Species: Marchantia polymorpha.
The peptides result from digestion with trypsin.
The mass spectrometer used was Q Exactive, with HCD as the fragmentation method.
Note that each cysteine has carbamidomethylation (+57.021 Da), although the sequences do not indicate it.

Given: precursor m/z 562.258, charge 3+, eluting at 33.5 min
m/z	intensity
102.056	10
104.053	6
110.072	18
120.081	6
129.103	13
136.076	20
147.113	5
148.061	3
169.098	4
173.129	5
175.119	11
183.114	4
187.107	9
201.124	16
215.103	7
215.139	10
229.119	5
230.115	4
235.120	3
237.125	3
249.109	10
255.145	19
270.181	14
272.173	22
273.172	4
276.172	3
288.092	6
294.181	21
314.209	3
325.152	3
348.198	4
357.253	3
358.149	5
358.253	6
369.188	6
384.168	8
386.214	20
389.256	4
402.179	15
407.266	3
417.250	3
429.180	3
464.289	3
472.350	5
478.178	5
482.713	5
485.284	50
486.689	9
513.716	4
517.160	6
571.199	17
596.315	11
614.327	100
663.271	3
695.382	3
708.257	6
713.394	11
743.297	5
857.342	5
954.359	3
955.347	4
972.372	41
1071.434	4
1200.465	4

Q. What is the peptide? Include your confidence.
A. YTHPEDNDVEVNPR
Match confidence: 99%

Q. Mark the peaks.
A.
y1 175.119
y2 272.173
y3 386.214
y4 485.284
y5 614.327
y6 713.394
b3 402.179
b6 743.297
b7 857.342
b7++ 429.180
b8 972.372
b8++ 486.689
b9 1071.434
b10 1200.465
y2-NH3 255.145
y3-NH3 369.188
y5-H2O 596.315
y6-H2O 695.382
y6-H2O++ 348.198
b3-H2O 384.168
b8-H2O 954.359
b8-NH3 955.347
b8-NH3++ 478.178
a2 237.125
internal DV-CO 187.107
internal VE-CO 201.124
internal DV 215.103
internal VE 229.119
internal HP 235.120
internal PEDND 571.199
Imm-E 102.056
Imm-H 110.072
Imm-Y 136.076

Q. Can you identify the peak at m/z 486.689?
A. Peak at m/z 486.689, assigned b8++: the first 8 residues (YTHPEDND), charge 2+.

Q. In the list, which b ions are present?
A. b3, b6, b7, b8, b9 and b10.